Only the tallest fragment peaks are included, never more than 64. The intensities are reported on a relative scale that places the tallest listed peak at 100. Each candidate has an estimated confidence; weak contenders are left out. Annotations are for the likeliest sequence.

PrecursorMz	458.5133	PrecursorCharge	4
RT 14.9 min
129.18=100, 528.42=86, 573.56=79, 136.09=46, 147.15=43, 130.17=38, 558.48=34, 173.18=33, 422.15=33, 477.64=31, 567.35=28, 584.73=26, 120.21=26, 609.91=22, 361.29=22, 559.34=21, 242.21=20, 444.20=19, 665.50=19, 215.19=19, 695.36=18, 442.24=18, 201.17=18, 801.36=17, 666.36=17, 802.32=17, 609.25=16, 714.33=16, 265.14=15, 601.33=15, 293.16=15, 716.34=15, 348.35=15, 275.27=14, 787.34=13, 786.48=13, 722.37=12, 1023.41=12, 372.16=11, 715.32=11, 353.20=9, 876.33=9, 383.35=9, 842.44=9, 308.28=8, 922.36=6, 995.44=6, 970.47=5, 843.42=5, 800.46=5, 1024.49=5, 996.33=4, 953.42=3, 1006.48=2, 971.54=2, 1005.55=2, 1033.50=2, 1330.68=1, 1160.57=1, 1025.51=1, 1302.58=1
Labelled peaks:
147.15: y1+ +K
275.27: y2+ +K
558.48: y5+ +GIL
695.36: y6+ +H
348.35: y6++
842.44: y7+ +F
422.15: y7++
970.47: y8+ +Q
609.91: y10++ +TF
573.56: y14+++
215.19: b2+ +LT
714.33: b6+
1330.68: b11+
722.37: b12++ +I
129.18: y1-H2O+
120.21: immonium F
843.42: y7+ iso1
Peptide call: LTNRQTFQFHGILKK (confidence 99%)
PTMs: none | Precursor error: -1.3 ppm | Share of listed intensity explained: 40% | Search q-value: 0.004 | Order not shown by the fragments: N3-Q5

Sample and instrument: Proteins were digested with trypsin. The spectra come from Orbitrap Fusion, and fragmentation was by HCD. MS2 resolution: low (0.5 m/z tolerance).